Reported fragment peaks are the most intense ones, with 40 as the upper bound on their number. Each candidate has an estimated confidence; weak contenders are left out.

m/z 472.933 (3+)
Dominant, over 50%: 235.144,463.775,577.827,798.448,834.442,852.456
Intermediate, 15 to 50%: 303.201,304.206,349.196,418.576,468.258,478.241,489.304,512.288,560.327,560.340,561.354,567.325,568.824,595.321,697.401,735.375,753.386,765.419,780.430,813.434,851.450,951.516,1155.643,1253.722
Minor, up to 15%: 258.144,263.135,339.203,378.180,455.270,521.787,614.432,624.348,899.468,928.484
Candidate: YVLDKTHASVVGK
Confidence in the match: secure
Other candidates: none
PTMs: none
Chemical formula: C64H105N17O19
Backbone bonds with an ion: 8 of 12
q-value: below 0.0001
Taxon: Caulobacter vibrioides
Measured neutral mass: 1415.777 Da
Residues the ladder does not order: L3-D4, S9-V10, V11-K13
Ion assignments:
303.201  y_3+
489.304  y_5+
560.340  y_6+
697.401  y_7+
349.196  y_7++
798.448  y_8+
463.775  y_9++
577.827  y_11++
1253.722  y_12+
418.576  y_12+++
263.135  b_2+
928.484  b_8+
780.430  y_8-H2O+
455.270  y_9-NH3++
512.288  y_10-H2O++
568.824  y_11-H2O++
235.144  a_2+
258.144  internal ASV

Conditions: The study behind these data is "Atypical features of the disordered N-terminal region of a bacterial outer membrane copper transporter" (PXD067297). Sample origin: Caulobacter vibrioides NA1000. The sample: strain: NA1000; medium: PYE. The peptides result from digestion with trypsin. Mass spectrometer: timsTOF Pro.